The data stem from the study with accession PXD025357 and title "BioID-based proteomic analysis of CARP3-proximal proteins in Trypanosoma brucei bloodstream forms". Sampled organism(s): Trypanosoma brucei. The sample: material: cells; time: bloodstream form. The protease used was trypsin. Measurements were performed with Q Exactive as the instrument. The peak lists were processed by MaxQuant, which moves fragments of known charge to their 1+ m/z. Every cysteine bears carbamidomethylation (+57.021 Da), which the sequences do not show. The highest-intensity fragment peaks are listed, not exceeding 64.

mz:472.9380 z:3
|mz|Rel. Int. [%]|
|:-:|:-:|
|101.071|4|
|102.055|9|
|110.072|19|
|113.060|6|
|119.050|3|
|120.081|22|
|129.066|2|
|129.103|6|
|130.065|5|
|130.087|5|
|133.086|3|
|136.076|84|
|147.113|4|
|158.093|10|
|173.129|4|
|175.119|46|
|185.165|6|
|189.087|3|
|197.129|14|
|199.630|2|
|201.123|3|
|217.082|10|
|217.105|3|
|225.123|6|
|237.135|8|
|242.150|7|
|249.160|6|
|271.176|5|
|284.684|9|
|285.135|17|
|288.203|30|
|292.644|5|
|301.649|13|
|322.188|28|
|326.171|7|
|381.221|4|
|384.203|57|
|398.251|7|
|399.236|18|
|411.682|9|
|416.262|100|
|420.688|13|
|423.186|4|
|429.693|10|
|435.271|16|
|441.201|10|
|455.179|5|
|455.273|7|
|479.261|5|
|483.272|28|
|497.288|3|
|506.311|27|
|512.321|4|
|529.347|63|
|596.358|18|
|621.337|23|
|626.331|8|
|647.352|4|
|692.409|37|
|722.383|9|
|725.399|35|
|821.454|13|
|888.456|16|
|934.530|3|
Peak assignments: y1 at 175.119; y2 at 288.203; y3 at 416.262; y4 at 529.347; y5 at 692.409; y6 at 821.454; y7 at 934.530; b3 at 384.203; b4 at 483.272; b5 at 596.358; b6 at 725.399; b7 at 888.456; y1-NH3 at 158.093; y2-NH3 at 271.176; y3-H2O at 398.251; y3-NH3 at 399.236; y4-NH3 at 512.321; internal-HV at 237.135; internal-LQ at 242.150; internal-FH at 285.135; internal-HVLE at 479.261; internal-FHVL at 497.288; immonium Q at 101.071; immonium E at 102.055; immonium H at 110.072; immonium F at 120.081; immonium Y at 136.076
Possible peptides:
1) VFHVLEYLQLR | 0.99
Elemental formula: C68H105N17O16; Theoretical neutral mass: 1415.7925 Da; Precursor error: -0.2 ppm; Intensity explained: 69%; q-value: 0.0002; Source protein: Sodium stibogluconate resistance protein (Tb07.27E10.660, Q57ZF5); Residues: 119-129; Protein's organism: Trypanosoma brucei; Neutral mass: 1415.792 Da; Residues the ladder does not order: V1-H3